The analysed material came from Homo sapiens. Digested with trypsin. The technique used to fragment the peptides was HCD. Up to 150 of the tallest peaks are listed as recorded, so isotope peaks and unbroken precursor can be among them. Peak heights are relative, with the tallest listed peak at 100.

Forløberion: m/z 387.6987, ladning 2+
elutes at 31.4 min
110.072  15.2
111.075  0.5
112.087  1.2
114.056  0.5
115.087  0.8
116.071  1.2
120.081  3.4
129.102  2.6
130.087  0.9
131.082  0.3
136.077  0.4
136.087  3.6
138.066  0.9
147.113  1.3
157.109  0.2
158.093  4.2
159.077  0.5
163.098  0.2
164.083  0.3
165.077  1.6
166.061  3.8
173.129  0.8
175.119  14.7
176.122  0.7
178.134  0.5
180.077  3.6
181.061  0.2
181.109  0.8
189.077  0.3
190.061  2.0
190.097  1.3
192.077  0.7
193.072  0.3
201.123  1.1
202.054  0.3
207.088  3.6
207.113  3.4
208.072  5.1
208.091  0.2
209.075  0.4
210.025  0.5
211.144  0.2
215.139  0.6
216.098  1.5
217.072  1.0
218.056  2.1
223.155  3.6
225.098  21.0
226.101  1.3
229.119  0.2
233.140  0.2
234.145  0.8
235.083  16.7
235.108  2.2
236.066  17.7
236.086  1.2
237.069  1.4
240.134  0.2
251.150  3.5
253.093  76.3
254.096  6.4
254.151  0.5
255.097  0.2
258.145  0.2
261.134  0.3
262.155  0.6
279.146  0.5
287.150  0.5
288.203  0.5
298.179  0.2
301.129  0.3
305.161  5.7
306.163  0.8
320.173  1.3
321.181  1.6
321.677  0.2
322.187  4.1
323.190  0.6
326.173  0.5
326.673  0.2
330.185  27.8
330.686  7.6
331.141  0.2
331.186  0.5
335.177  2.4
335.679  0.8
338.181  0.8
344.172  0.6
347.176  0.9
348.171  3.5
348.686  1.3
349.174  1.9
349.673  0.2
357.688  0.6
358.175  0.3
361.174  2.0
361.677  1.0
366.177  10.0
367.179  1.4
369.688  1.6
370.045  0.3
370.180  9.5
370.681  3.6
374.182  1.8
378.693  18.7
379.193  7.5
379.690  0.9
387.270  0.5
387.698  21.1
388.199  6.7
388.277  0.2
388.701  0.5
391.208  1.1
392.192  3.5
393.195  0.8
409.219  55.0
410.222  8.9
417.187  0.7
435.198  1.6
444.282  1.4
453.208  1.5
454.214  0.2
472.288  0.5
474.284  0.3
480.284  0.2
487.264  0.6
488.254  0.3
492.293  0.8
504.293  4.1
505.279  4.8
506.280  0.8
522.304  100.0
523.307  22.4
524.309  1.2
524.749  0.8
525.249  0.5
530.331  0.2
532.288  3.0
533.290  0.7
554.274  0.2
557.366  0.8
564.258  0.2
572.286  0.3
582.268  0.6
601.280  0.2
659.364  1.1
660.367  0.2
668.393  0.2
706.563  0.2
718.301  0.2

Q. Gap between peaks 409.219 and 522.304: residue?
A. Gap 113.085: leucine or isoleucine (L/I), residue mass 113.084.

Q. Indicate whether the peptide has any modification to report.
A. No, nothing to report.

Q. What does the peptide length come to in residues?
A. A total of 6 residues.

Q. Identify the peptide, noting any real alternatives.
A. DHLSFR (0.99)

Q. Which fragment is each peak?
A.
  175.119 y1
  322.187 y2
  409.219 y3
  522.304 y4
  659.364 y5
  330.185 y5(2+)
  253.093 b2
  366.177 b3
  453.208 b4
  157.109 y1-H2O
  158.093 y1-NH3
  305.161 y2-NH3
  391.208 y3-H2O
  392.192 y3-NH3
  504.293 y4-H2O
  505.279 y4-NH3
  321.181 y5-H2O(2+)
  235.083 b2-H2O
  348.171 b3-H2O
  435.198 b4-H2O
  582.268 b5-H2O
  225.098 a2
  338.181 a3
  378.693 precursor-H2O(2+)
  387.698 precursor(2+)
  173.129 int(LS-CO)
  201.123 int(LS)
  207.113 int(SF-CO)
  223.155 int(HL-CO)
  235.108 int(SF)
  251.150 int(HL)
  110.072 imm H
  112.087 imm R-NH3
  120.081 imm F
  111.075 imm H isotope
  176.122 y1 isotope
  226.101 a2 isotope
  236.086 b2-H2O isotope
  254.096 b2 isotope
  255.097 b2 2nd isotope
  306.163 y2-NH3 isotope
  323.190 y2 isotope
  330.686 y5(2+) isotope
  331.186 y5(2+) 2nd isotope
  367.179 b3 isotope
  379.193 precursor-H2O(2+) isotope
  388.199 precursor(2+) isotope
  388.701 precursor(2+) 2nd isotope
  393.195 y3-NH3 isotope
  410.222 y3 isotope
  454.214 b4 isotope
  506.280 y4-NH3 isotope
  523.307 y4 isotope
  524.309 y4 2nd isotope
  660.367 y5 isotope

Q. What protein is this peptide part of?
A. Splicing factor 3B subunit 3 (SF3B3, Q15393), residues 1159 to 1164.

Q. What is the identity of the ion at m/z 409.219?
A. m/z 409.219 is identified as y3, representing the last 3 residues (SFR), charge 1+.